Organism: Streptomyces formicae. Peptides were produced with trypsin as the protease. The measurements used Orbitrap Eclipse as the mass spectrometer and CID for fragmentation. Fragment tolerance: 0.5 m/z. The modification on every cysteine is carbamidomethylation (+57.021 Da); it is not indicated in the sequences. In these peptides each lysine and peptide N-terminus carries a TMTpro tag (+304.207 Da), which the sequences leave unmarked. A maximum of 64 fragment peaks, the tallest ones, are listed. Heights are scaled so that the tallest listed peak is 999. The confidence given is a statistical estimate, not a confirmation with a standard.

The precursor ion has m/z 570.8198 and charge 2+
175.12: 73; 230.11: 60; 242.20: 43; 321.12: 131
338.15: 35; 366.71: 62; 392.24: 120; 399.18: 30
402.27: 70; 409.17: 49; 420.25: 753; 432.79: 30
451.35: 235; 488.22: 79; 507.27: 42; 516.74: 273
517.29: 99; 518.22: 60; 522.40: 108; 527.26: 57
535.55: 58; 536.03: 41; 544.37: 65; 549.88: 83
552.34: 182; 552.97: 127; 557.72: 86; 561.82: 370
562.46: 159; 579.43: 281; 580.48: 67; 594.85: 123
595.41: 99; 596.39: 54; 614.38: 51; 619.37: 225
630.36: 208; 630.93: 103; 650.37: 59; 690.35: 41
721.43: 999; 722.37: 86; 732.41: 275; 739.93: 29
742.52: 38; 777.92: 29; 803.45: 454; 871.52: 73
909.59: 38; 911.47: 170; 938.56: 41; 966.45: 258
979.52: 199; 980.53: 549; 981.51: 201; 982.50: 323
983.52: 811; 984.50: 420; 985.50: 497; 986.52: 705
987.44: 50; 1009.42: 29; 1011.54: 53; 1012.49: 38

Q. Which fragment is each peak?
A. y1+ = 175.12, y2-NH3+ = 321.12, y2+ = 338.15, a1+ or y3-NH3+ = 392.24, y3+ = 409.17, b1+ = 420.25, y4+ = 522.40, precursor-H2O++ = 561.82, b4+ = 619.37, y6+ = 650.37, y7+ = 721.43, y7+ iso1 = 722.37, b5+ = 732.41, b6+ = 803.45, a7+ = 938.56, b7+ = 966.45

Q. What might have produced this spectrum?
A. DAGAIAYR
Probability correct: 0.90
Next best: DAAGIAYR (0.05)

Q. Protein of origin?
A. Molybdopterin molybdenumtransferase (KY5_3382c, A0A291Q9C8), residues 246 to 253; the same sequence is also encoded elsewhere (other genes: 1).

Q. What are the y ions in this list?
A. y1, y2, y3, y4, y6 and y7.

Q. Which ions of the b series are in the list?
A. b1, b4, b5, b6 and b7.

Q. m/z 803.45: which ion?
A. The signal at m/z 803.45 corresponds to b6+, namely the first 6 residues (DAGAIA), charge 1+.